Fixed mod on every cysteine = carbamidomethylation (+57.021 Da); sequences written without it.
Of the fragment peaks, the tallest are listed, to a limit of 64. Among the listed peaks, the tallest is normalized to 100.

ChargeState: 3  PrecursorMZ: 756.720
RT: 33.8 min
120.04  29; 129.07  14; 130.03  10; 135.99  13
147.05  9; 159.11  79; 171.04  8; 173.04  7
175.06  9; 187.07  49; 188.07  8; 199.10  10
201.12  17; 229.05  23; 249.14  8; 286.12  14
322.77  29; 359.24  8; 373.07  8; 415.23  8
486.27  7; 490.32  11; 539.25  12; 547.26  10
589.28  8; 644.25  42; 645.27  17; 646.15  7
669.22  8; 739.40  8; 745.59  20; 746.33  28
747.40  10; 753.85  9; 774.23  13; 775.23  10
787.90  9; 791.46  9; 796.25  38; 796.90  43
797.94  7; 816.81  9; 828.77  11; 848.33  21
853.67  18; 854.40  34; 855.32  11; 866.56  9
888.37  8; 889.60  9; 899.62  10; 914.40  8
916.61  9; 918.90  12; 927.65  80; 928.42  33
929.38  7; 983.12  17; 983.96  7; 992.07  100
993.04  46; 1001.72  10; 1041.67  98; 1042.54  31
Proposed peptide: SVVEFDTPFRELGFPGAPFR
Match probability: 99%
Other possibilities: none close
Modifications: none | Elemental formula: C107H154N26O29 | Intensity explained: 59% | Protein: FACT complex subunit spt16 (dre4, Q8IRG6) | Location: 799-818 | Organism: Drosophila melanogaster | Residues the ladder does not order: S1-V2, P8-L12, A17-F19
Fragment ions:
175.06  y_1
490.32  y_4
547.26  y_5
644.25  y_6
322.77  y_6 2+
791.46  y_7
848.33  y_8
746.33  y_13 2+
796.90  y_14 2+
854.40  y_15 2+
927.65  y_16 2+
992.07  y_17 2+
1041.67  y_18 2+
187.07  b_2
286.12  b_3
415.23  b_4
739.40  b_13 2+
774.23  y_7-NH3
983.12  y_17-H2O 2+
916.61  b_17-H2O 2+
159.11  a_2
120.04  imm. F
645.27  y_6 iso1

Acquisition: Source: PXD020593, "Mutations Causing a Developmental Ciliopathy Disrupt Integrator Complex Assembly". Species listed for the study: Drosophila melanogaster and Homo sapiens. Recorded for this sample: strain: S2. Proteins were cut into peptides with trypsin. Note that the instrument was Orbitrap Fusion. The fragment scans are low resolution (about ±0.5 m/z).